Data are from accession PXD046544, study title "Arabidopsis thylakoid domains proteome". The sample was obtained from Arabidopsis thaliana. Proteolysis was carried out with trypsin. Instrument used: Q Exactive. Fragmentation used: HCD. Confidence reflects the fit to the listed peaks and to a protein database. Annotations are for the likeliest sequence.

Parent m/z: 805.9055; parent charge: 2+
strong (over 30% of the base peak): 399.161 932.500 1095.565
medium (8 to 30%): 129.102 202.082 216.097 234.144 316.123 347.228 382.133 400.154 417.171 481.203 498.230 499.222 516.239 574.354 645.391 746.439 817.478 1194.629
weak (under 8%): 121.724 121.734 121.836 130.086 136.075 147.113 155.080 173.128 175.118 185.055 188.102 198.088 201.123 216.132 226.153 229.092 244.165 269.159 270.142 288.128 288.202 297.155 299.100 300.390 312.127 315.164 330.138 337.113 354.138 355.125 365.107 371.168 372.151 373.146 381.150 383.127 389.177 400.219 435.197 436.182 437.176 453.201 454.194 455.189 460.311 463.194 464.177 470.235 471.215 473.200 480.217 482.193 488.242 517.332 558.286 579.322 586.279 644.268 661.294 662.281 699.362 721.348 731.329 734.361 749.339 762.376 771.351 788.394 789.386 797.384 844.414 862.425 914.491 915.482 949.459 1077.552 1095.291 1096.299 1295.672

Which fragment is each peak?
147.113 -> y1, 234.144 -> y2, 347.228 -> y3, 460.311 -> y4, 517.332 -> y5, 574.354 -> y6, 645.391 -> y7, 746.439 -> y8, 817.478 -> y9, 932.500 -> y10, 1095.565 -> y11, 1194.629 -> y12, 1295.672 -> y13, 202.082 -> b2, 316.123 -> b3, 417.171 -> b4, 516.239 -> b5, 129.102 -> y1-H2O, 130.086 -> y1-NH3, 216.132 -> y2-H2O, 914.491 -> y10-H2O, 915.482 -> y10-NH3, 1077.552 -> y11-H2O, 185.055 -> b2-NH3, 299.100 -> b3-NH3, 399.161 -> b4-H2O, 498.230 -> b5-H2O, 661.294 -> b6-H2O, 662.281 -> b6-NH3, 288.128 -> a3, 389.177 -> a4, 488.242 -> a5, 797.384 -> precursor-NH3++, 173.128 -> internal-TV-CO, 188.102 -> internal-NT-CO, 198.088 -> internal-NT-H2O, 201.123 -> internal-TV, 216.097 -> internal-NT, 229.092 -> internal-NN, 297.155 -> internal-NTV-H2O, 312.127 -> internal-NNT-H2O, 315.164 -> internal-NTV, 330.138 -> internal-NNT, 136.075 -> immonium Y

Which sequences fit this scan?
SNNTVYN(deam)ATAGGIISK, very high

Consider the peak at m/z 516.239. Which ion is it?
m/z 516.239 is identified as b5, representing the first 5 residues (SNNTV), charge 1+.

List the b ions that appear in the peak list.
b2, b3, b4 and b5.